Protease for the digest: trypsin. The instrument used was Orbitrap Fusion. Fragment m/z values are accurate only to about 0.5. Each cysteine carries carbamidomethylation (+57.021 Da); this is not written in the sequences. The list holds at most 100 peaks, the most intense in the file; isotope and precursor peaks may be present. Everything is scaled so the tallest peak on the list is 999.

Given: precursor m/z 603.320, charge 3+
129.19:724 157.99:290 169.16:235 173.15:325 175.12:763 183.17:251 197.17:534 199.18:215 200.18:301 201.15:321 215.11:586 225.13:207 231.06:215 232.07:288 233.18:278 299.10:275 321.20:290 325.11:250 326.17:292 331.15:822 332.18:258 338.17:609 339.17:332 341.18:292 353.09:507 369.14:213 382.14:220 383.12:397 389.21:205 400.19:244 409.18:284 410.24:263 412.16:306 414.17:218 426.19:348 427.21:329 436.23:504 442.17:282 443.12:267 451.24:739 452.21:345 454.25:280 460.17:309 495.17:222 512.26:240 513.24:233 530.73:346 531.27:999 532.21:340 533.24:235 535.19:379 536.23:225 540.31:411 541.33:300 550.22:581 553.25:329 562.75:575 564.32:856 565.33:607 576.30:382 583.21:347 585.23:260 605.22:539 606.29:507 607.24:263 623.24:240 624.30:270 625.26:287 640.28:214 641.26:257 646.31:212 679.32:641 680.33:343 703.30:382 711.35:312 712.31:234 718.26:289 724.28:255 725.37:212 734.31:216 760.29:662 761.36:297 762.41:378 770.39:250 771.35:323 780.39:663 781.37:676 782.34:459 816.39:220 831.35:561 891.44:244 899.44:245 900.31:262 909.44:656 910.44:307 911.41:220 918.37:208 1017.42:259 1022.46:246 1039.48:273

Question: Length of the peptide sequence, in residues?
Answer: 15 residues in total.

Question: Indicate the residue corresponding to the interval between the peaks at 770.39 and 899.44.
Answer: Between the peaks lies a gap of 129.05, matching glutamate (E), for which the residue mass is 129.04.

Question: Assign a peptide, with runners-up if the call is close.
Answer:
#1 KLGQLTEEETDLLYR | 0.99

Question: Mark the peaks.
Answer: y1 (175.12) | b2-NH3 (225.13) | b3 (299.10) | b6 2+ or y2-NH3 (321.20) | y2 (338.17) | b4-H2O (409.18) | y3 (451.24) | b5 (540.31) | y4 (564.32) | b6-NH3 (624.30) | y5 (679.32) | y5 isotope (680.33) | b7 (770.39) | y6 (780.39) | b8 (899.44) | y7 (909.44) | y7 isotope (910.44)

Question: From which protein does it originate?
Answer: Protein splicing site (Tery_0433, Q119D2), residues 52 to 66.

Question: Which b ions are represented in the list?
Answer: b3, b5, b7 and b8.

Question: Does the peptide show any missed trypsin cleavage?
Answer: 1, after K1.